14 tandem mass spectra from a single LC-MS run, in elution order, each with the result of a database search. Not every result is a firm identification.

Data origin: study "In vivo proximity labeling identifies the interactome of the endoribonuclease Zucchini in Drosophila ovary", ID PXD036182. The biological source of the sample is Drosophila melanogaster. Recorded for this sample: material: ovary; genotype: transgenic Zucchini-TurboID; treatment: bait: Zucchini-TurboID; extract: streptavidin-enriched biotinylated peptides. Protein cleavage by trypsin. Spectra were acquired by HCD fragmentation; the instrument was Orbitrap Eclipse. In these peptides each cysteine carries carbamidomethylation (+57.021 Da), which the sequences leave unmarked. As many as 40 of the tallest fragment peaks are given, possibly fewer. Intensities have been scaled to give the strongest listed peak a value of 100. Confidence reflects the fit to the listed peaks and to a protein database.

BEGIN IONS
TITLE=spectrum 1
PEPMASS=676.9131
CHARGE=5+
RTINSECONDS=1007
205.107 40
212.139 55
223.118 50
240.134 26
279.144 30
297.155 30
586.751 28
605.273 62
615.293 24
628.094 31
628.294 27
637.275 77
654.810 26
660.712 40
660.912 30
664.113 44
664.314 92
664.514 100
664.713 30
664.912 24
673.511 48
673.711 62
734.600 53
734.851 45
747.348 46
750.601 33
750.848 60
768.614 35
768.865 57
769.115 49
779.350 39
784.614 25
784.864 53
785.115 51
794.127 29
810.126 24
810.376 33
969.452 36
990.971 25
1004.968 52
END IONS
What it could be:
  SGTHNMYREYRDLTVGGAVTQCYRDM(+15.99)GAR - 60%
Fragment matches:
  586.751 y(9) 2+
  605.273 y(10)-CH4SO 2+
  637.275 y(10) 2+
  664.113 precursor-CH4SO 5+
  664.314 precursor-CH4SO 5+ 13C
  664.514 precursor-CH4SO 5+ 13C2
  664.713 precursor-CH4SO 5+ 13C3
  673.511 precursor-NH3 5+
  673.711 precursor-NH3 5+ 13C
  747.348 y(14)-CH4SO 2+
  779.350 y(14) 2+
  969.452 b(17) 2+
  1004.968 b(18) 2+

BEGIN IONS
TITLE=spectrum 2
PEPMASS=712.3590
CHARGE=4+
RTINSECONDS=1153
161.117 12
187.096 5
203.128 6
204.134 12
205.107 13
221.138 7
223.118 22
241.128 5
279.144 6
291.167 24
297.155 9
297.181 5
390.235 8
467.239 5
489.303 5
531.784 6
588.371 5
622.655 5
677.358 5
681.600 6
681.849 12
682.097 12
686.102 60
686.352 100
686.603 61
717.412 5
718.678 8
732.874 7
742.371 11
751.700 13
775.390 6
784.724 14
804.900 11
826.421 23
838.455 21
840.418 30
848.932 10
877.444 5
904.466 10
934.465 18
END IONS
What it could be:
  TAEVKGEDGKVEKM(+15.99)LLFYDGETVSGK - 60%
Fragment matches:
  204.134 y(2)
  291.167 y(3)
  390.235 y(4)
  686.352 b(13) 2+

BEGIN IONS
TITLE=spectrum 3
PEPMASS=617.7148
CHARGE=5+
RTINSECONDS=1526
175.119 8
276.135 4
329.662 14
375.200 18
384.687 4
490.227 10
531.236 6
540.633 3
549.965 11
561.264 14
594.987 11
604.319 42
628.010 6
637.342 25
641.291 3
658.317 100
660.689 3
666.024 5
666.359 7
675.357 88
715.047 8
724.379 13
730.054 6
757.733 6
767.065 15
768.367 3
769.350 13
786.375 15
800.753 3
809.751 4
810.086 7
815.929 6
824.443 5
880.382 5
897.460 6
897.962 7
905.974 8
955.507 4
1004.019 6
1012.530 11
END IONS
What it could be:
  VCRDVITRRSLGYAYVNFQQPADAER - 90%
Modifications: only the fixed ones
Elemental formula: C133H210N42O41S
Error: +0.5 ppm
Bonds covered: 12 of 25
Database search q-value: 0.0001
Organism: Drosophila melanogaster
Fragment matches:
  175.119 y(1)
  276.135 int. FQ
  329.662 y(6) 2+
  375.200 y(3)
  384.687 y(7)-H2O 2+
  490.227 y(4)
  531.236 b(4)
  549.965 b(14) 3+
  561.264 y(5)
  604.319 b(15) 3+
  637.342 b(16) 3+
  641.291 y(6)-NH3
  658.317 y(6)
  675.357 b(17) 3+
  724.379 b(18) 3+
  767.065 b(19) 3+
  768.367 y(7)-H2O
  769.350 y(7)-NH3
  786.375 y(7)
  809.751 b(20) 3+
  810.086 b(20) 3+ 13C
  815.929 b(14)-NH3 2+
  824.443 b(14) 2+
  897.460 b(15)-NH3 2+
  897.962 b(15)-NH3 2+ 13C
  905.974 b(15) 2+
  955.507 b(16) 2+
  1004.019 b(17)-NH3 2+
  1012.530 b(17) 2+

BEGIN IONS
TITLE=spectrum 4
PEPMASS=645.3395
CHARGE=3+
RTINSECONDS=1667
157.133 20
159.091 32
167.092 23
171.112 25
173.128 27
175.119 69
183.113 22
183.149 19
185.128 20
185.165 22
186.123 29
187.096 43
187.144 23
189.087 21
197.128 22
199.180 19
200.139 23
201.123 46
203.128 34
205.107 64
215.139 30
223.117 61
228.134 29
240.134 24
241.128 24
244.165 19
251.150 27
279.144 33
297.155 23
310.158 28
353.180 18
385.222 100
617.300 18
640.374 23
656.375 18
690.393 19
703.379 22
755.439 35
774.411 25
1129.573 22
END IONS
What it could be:
  TRIADVVYNASNNELVR - 50%
Fragment matches:
  175.119 y(1)
  186.123 b(3) 2+
  241.128 b(2)-NH3
  656.375 b(6)
  755.439 b(7)

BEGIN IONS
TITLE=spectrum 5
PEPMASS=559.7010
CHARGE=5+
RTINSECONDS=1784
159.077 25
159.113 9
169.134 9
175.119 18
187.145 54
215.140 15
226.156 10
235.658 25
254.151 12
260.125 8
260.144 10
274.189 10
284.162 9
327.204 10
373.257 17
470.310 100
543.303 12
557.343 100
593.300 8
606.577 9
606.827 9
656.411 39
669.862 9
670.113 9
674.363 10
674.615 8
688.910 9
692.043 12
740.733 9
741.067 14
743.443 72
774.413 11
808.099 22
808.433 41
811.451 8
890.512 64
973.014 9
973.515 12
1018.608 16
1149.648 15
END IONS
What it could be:
  TGTITTFKDAHNMKVMKFSVSPVVR - 99%
Modifications: none
Elemental formula: C124H204N34O35S2
Error: +0.6 ppm
Bonds covered: 18 of 24
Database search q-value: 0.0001
Organism: Drosophila melanogaster
Fragment matches:
  159.077 b(2)
  175.119 y(1)
  187.145 int. TI-CO
  215.140 int. TI
  235.658 y(4) 2+
  260.125 b(3)
  260.144 int. MK
  274.189 y(2)
  284.162 int. VSP
  373.257 y(3)
  470.310 y(4)
  557.343 y(5)
  656.411 y(6)
  688.910 y(12) 2+
  740.733 y(19) 3+
  741.067 y(19) 3+ 13C
  743.443 y(7)
  774.413 y(20) 3+
  808.099 y(21) 3+
  808.433 y(21) 3+ 13C
  811.451 y(14) 2+
  890.512 y(8)
  973.014 y(17) 2+
  973.515 y(17) 2+ 13C
  1018.608 y(9)
  1149.648 y(10)

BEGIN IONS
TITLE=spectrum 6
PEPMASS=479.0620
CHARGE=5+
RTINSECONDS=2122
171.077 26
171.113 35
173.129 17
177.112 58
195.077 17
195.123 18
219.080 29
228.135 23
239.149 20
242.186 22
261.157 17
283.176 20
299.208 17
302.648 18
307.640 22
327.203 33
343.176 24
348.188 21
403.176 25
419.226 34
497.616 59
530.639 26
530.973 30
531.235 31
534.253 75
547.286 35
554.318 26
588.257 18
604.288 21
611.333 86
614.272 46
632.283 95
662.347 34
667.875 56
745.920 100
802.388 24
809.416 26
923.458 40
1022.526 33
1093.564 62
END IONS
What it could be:
  DMRQTVAVGVIKAVNFKDASGGK - 99%
Modifications: none
Elemental formula: C103H175N31O32S
Error: -0.2 ppm
Bonds covered: 17 of 22
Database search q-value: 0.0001
Organism: Drosophila melanogaster
Fragment matches:
  171.113 int. VA
  219.080 a(2)
  228.135 int. AVG
  242.186 int. IK
  261.157 y(3)
  299.208 int. KAV
  307.640 b(5)-H2O 2+
  327.203 int. VAVG
  348.188 y(4)
  403.176 b(3)
  419.226 y(5)
  497.616 y(15) 3+
  530.639 y(16) 3+
  530.973 y(16) 3+ 13C
  531.235 b(4)
  534.253 y(6)
  547.286 y(11) 2+
  554.318 y(17) 3+
  604.288 a(5)
  611.333 y(12) 2+
  614.272 b(5)-H2O
  632.283 b(5)
  662.347 y(7)
  667.875 y(13) 2+
  745.920 y(15) 2+
  802.388 b(7)
  809.416 y(8)
  923.458 y(9)
  1022.526 y(10)
  1093.564 y(11)

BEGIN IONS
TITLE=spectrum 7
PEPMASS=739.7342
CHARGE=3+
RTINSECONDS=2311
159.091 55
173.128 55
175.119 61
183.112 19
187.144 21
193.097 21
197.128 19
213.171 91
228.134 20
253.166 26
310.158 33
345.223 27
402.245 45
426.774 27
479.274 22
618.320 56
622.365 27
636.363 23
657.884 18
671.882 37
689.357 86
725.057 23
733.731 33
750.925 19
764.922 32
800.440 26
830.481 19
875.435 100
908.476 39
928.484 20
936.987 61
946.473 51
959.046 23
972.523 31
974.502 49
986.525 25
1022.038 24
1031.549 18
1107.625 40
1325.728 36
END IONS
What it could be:
  LRALRLETGNFAWASEGVAR - 99%
Modifications: none
Elemental formula: C98H157N31O28
Error: -0.3 ppm
Bonds covered: 10 of 19
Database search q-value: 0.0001
Organism: Drosophila melanogaster
Fragment matches:
  159.091 W immonium
  175.119 y(1)
  228.134 int. GVA
  253.166 b(2)-NH3
  345.223 y(3)
  402.245 y(4)
  426.774 b(7) 2+
  618.320 y(6)
  636.363 b(11) 2+
  671.882 b(12) 2+
  689.357 y(7)
  733.731 precursor-H2O 3+
  764.922 b(13) 2+
  800.440 b(14) 2+
  875.435 y(8)
  908.476 b(16) 2+
  936.987 b(17) 2+
  946.473 y(9)
  974.502 y(18) 2+
  986.525 b(18) 2+
  1022.038 b(19) 2+
  1107.625 b(10)-NH3
  1325.728 b(12)-NH3

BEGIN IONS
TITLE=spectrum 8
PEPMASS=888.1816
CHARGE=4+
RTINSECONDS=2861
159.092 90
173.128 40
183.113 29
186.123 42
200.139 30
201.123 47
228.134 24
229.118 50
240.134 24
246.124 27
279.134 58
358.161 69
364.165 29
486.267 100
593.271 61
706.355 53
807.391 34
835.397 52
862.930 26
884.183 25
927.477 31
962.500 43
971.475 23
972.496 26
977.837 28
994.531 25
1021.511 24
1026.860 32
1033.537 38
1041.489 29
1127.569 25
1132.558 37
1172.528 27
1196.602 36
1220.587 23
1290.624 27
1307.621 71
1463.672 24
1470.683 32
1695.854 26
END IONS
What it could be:
  (+42.01)-KSEIEYYAM(+15.99)LAKTEVQHYSGTNIELGTACGK - 55%
  K(+42.01)SEIEYYAM(+15.99)LAKTEVQHYSGTNIELGTACGK - 35%
Same sequence; the site is what is uncertain.
Fragment matches, assuming the first:
  186.123 y(2)-H2O
  240.134 b(2)-H2O
  364.165 y(3)
  593.271 y(6)
  706.355 y(7)
  835.397 y(8)
  1132.558 y(21) 2+
  1220.587 y(12)
  1307.621 y(13)
  1470.683 y(14)

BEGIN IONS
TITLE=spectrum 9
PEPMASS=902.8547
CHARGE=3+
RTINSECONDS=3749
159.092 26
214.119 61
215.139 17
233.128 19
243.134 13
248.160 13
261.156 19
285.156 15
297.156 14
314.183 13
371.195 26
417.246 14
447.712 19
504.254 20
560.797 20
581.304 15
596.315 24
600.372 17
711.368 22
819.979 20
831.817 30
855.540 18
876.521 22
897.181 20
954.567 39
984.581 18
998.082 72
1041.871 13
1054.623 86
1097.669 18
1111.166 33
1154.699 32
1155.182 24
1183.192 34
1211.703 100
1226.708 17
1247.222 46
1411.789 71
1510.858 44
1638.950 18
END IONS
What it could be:
  GGVAGGSILSGVLKVGQEIEVRPGVVTK - 99%
Modifications: none
Elemental formula: C119H208N34O37
Error: -0.6 ppm
Bonds covered: 17 of 27
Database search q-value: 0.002
Organism: Drosophila melanogaster
Fragment matches:
  214.119 b(3)
  215.139 y(4)-NH3 2+
  243.134 int. EI
  248.160 y(2)
  285.156 b(4)
  581.304 b(8)-H2O
  600.372 y(6)
  819.979 y(15) 2+
  831.817 y(25) 3+
  855.540 y(8)
  876.521 y(16) 2+
  897.181 precursor-NH3 3+
  954.567 y(18) 2+
  984.581 y(9)
  998.082 y(19) 2+
  1054.623 y(20) 2+
  1097.669 y(10)
  1111.166 y(21) 2+
  1183.192 y(23) 2+
  1211.703 y(24) 2+
  1226.708 y(11)
  1247.222 y(25) 2+
  1411.789 y(13)
  1510.858 y(14)
  1638.950 y(15)

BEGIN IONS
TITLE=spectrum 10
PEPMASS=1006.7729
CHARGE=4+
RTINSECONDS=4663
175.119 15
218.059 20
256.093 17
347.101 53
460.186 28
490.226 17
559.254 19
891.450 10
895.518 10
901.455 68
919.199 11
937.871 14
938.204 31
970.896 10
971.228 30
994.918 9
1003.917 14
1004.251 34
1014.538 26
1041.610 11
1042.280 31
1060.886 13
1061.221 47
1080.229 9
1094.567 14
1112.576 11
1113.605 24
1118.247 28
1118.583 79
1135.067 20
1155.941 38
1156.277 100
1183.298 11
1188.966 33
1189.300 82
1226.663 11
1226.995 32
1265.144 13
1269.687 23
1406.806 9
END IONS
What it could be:
  GCEIVIATPGRLIDFLSAGSTNLKRCTYLVLDEADR - 90%
Modifications: only the fixed ones
Elemental formula: C174H287N49O56S2
Error: +1.7 ppm
Bonds covered: 11 of 35
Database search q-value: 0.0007
Fragment matches:
  175.119 y(1)
  218.059 b(2)
  347.101 b(3)
  460.186 b(4)
  490.226 y(4)
  559.254 b(5)
  1060.886 y(28) 3+
  1061.221 y(28) 3+ 13C
  1094.567 y(29) 3+
  1118.247 y(30) 3+
  1118.583 y(30) 3+ 13C
  1135.067 y(20) 2+
  1155.941 y(31) 3+
  1156.277 y(31) 3+ 13C
  1188.966 y(32) 3+
  1189.300 y(32) 3+ 13C
  1226.663 y(33) 3+
  1226.995 y(33) 3+ 13C
  1265.144 y(22) 2+

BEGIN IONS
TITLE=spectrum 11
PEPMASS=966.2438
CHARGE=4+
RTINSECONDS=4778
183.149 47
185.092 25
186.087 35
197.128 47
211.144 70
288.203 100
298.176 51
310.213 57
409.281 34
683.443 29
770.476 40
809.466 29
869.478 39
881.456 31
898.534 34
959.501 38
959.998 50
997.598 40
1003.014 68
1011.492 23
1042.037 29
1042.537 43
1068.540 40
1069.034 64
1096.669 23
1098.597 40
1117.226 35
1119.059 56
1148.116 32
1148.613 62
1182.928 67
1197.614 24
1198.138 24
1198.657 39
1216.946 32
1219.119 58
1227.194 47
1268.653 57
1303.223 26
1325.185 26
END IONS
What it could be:
  LTTPTYGDLNHLVSLTMSGVTTCLRFPGQLNADLR - 90%
Modifications: only the fixed ones
Elemental formula: C168H273N47O53S2
Error: -2.4 ppm
Bonds covered: 10 of 34
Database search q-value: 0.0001
Fragment matches:
  186.087 int. GQ
  197.128 b(2)-H2O
  288.203 y(2)
  298.176 b(3)-H2O
  881.456 y(15) 2+
  959.501 y(17) 2+
  959.998 y(17) 2+ 13C
  1003.014 y(18) 2+
  1042.037 b(20)-H2O 2+
  1042.537 b(20)-H2O 2+ 13C
  1068.540 y(19) 2+
  1069.034 y(19) 2+ 13C
  1119.059 y(20) 2+
  1182.928 y(32) 3+
  1219.119 y(22) 2+
  1268.653 y(23) 2+
  1325.185 y(24) 2+

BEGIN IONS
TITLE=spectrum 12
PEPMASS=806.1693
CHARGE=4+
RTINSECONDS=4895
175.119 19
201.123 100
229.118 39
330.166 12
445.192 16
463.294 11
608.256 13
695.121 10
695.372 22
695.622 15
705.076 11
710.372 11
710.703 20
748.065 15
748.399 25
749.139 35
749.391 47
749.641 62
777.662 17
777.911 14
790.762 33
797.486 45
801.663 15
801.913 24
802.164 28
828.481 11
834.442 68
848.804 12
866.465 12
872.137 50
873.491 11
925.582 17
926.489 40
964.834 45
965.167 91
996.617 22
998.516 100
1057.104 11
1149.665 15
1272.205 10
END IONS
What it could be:
  DLTDYLMKILTERGYSFTTTAEREIVR - 90%
Modifications: none
Elemental formula: C142H229N37O46S
Error: +1.3 ppm
Bonds covered: 9 of 26
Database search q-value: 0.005
Fragment matches:
  175.119 y(1)
  201.123 a(2)
  229.118 b(2)
  330.166 b(3)
  445.192 b(4)
  608.256 b(5)
  710.372 y(18) 3+
  710.703 y(18) 3+ 13C
  748.065 y(19) 3+
  748.399 y(19) 3+ 13C
  749.139 y(25) 4+
  749.391 y(25) 4+ 13C
  749.641 y(25) 4+ 13C2
  790.762 y(20) 3+
  801.663 precursor-H2O 4+
  801.913 precursor-NH3 4+
  802.164 precursor-NH3 4+ 13C
  834.442 y(21) 3+
  872.137 y(22) 3+
  926.489 y(23) 3+
  964.834 y(24) 3+
  965.167 y(24) 3+ 13C
  998.516 y(25) 3+

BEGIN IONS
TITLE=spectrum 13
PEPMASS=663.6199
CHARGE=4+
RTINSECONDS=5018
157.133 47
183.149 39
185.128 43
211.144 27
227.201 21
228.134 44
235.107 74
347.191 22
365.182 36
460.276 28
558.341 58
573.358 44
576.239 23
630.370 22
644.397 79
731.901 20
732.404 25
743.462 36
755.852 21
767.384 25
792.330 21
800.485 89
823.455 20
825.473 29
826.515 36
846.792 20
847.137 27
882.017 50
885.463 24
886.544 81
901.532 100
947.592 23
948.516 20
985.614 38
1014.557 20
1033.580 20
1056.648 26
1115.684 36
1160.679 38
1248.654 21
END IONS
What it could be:
  LAEAFRLFLQGEGYAVGTLQKLAR - 90%
Modifications: none
Elemental formula: C122H195N33O33
Error: -3.4 ppm
Bonds covered: 7 of 23
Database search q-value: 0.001
Organism: Drosophila melanogaster
Fragment matches:
  157.133 a(2)
  185.128 b(2)
  228.134 int. AVG
  630.370 y(12)-NH3 2+
  731.901 y(14) 2+
  732.404 y(14) 2+ 13C
  846.792 y(23) 3+
  886.544 y(8)
  948.516 b(8)
  985.614 y(9)
  1056.648 y(10)

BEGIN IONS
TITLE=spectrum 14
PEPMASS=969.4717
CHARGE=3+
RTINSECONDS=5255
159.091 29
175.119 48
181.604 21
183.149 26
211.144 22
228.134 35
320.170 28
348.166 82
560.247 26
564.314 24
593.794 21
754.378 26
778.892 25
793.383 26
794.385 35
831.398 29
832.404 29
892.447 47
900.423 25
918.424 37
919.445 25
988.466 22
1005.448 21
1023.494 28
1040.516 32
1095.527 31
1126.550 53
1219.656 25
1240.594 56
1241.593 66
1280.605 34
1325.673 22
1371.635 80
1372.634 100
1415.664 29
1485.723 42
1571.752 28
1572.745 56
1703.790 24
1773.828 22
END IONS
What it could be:
  (-17.03)-QVHPDTGISSKAMSIMNSFVNDIFER - 90%
Modifications: cyclisation to pyroglutamate on the N-terminus
Elemental formula: C126H196N34O41S2
Error: +6.7 ppm
Bonds covered: 13 of 25
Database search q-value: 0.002
Organism: Drosophila melanogaster
Fragment matches:
  175.119 y(1)
  320.170 a(3)
  348.166 b(3)
  560.247 b(5)
  564.314 y(4)
  593.794 b(12)-H2O 2+
  793.383 y(6)
  831.398 b(8)
  832.404 b(8) 13C
  892.447 y(7)
  900.423 b(9)-H2O
  918.424 b(9)
  1126.550 y(9)
  1240.594 y(10)
  1241.593 y(10) 13C
  1371.635 y(11)
  1372.634 y(11) 13C
  1571.752 y(13)
  1773.828 y(15)